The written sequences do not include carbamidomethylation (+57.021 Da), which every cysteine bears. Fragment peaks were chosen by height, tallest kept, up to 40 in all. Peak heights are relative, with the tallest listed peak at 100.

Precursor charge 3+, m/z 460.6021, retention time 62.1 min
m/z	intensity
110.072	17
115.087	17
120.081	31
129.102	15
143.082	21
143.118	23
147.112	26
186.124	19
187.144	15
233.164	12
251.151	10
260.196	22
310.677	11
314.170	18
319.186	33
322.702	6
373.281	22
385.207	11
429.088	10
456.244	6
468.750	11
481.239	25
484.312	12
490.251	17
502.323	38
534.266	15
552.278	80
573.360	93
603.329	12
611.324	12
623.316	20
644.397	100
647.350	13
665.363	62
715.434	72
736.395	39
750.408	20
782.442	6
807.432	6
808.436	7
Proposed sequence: TLHEALAAAELLK
Confidence: near certain, 99%
Mods: none
Molecular formula: C62H106N16O19
Bonds covered: 9 of 12
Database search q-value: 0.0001
From protein: Transketolase (TKT, P29401)
Location: 511-523
Observed mass: 1378.784 Da
Termini: one end was not made by the enzyme
Fragment matches: 110.072 = immonium H | 115.087 = int AA-CO | 129.102 = y1-H2O | 143.082 = int AA | 147.112 = y1 | 187.144 = y3++ | 251.151 = int LH | 260.196 = y2 | 314.170 = int EAL | 322.702 = y6++ | 373.281 = y3 | 385.207 = int EALA | 481.239 = b4 | 484.312 = y4-H2O | 502.323 = y4 | 534.266 = b5-H2O | 552.278 = b5 | 573.360 = y5 | 644.397 = y6 | 647.350 = b6-H2O | 665.363 = b6 | 715.434 = y7 | 736.395 = b7 | 807.432 = b8 | 808.436 = b8 isotope

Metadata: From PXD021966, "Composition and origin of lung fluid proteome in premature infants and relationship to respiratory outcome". The biological material was derived from Homo sapiens. Experimental condition: material: tracheal aspirate; clinical group: intubated premature infant with lung injury. The proteins underwent trypsin digestion. Note that the data were acquired on Q Exactive with HCD fragmentation.